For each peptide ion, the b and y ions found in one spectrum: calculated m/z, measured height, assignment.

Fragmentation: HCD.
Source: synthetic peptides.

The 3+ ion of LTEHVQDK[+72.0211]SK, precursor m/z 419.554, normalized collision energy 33
147.113 [22] = y(1)
215.139 [11] = b(2)
234.145 [32] = y(2)
434.261 [47] = y(3)
457.241 [100] = y(7)(2+)
549.288 [26] = y(4)
572.286 [17] = y(9)(2+)
677.346 [72] = y(5)
776.415 [88] = y(6)
913.474 [26] = y(7)

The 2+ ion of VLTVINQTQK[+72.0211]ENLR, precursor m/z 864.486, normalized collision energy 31
175.119 [23] = y(1)
213.160 [65] = b(2)
288.203 [11] = y(2)
314.207 [79] = b(3)
402.246 [21] = y(3)
413.276 [28] = b(4)
480.759 [1] = y(7)(2+)
526.360 [6] = b(5)
531.289 [25] = y(4)
544.788 [1] = y(8)(2+)
601.810 [1] = y(9)(2+)
640.403 [2] = b(6)
658.352 [2] = y(10)(2+)
731.405 [19] = y(5)
758.410 [1] = y(12)(2+)
768.461 [2] = b(7)
814.952 [1] = y(13)(2+)
859.463 [24] = y(6)
960.511 [52] = y(7)
997.568 [1] = b(9)
1088.569 [30] = y(8)
1197.684 [1] = b(10)
1202.612 [100] = y(9)
1315.696 [53] = y(10)
1414.765 [12] = y(11)
1515.812 [11] = y(12)
1628.897 [1] = y(13)

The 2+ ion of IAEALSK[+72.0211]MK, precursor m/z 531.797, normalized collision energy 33
147.113 [21] = y(1)
185.128 [93] = b(2)
278.153 [17] = y(2)
314.171 [21] = b(3)
339.696 [4] = y(5)(2+)
385.208 [11] = b(4)
478.269 [30] = y(3)
565.301 [69] = y(4)
678.385 [39] = y(5)
749.423 [66] = y(6)
878.465 [100] = y(7)
949.502 [90] = y(8)

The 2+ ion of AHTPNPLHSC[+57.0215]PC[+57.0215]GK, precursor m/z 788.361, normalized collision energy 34
209.103 [100] = b(2)
310.151 [69] = b(3)
633.790 [34] = y(11)(2+)
845.339 [22] = y(7)
1055.476 [41] = y(9)
1266.572 [83] = y(11)

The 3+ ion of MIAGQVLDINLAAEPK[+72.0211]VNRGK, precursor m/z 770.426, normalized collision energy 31
147.113 [22] = y(1)
204.134 [7] = y(2)
245.132 [100] = b(2)
316.169 [27] = b(3)
360.235 [14] = y(3)
435.761 [23] = y(7)(2+)
474.278 [22] = y(4)
501.249 [10] = b(5)
535.801 [13] = y(9)(2+)
571.320 [13] = y(10)(2+)
573.347 [6] = y(5)
627.862 [2] = y(11)(2+)
684.883 [13] = y(12)(2+)
713.401 [7] = b(7)
741.425 [8] = y(13)(2+)
773.463 [3] = y(6)
798.939 [16] = y(14)(2+)
828.428 [16] = b(8)
855.481 [37] = y(15)(2+)
870.516 [90] = y(7)
905.015 [30] = y(16)(2+)
941.512 [2] = b(9)
969.044 [5] = y(17)(2+)
997.555 [41] = y(18)(2+)
999.558 [29] = y(8)
1033.074 [49] = y(19)(2+)
1053.572 [1] = b(19)(2+)
1055.555 [12] = b(10)
1070.595 [45] = y(9)
1089.616 [9] = y(20)(2+)
1141.632 [68] = y(10)
1168.639 [5] = b(11)
1254.716 [12] = y(11)
1368.759 [22] = y(12)
1481.844 [4] = y(13)
1596.870 [8] = y(14)

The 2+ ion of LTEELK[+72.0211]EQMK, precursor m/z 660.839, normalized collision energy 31
147.113 [70] = y(1)
215.139 [72] = b(2)
278.153 [27] = y(2)
406.212 [32] = y(3)
424.731 [7] = y(6)(2+)
473.224 [26] = b(4)
522.266 [7] = b(8)(2+)
535.254 [61] = y(4)
553.774 [2] = y(8)(2+)
586.308 [15] = b(5)
604.297 [9] = y(9)(2+)
735.371 [78] = y(5)
848.455 [64] = y(6)
977.497 [60] = y(7)
1043.526 [8] = b(8)
1106.540 [100] = y(8)
1174.566 [1] = b(9)
1207.588 [24] = y(9)

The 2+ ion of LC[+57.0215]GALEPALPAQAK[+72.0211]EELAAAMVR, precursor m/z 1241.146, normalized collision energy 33
175.119 [10] = y(1)
274.187 [2] = y(2)
331.143 [8] = b(3)
405.228 [5] = y(3)
476.265 [6] = y(4)
547.302 [8] = y(5)
618.339 [8] = y(6)
731.423 [8] = y(7)
778.909 [6] = y(14)(2+)
860.466 [9] = y(8)
967.998 [4] = b(18)(2+)
989.508 [9] = y(9)
1039.035 [4] = b(20)(2+)
1189.625 [11] = y(10)
1260.662 [15] = y(11)
1388.720 [7] = y(12)
1459.757 [3] = y(13)
1556.810 [100] = y(14)
1669.894 [10] = y(15)
1740.931 [4] = y(16)
1837.984 [51] = y(17)
1967.027 [4] = y(18)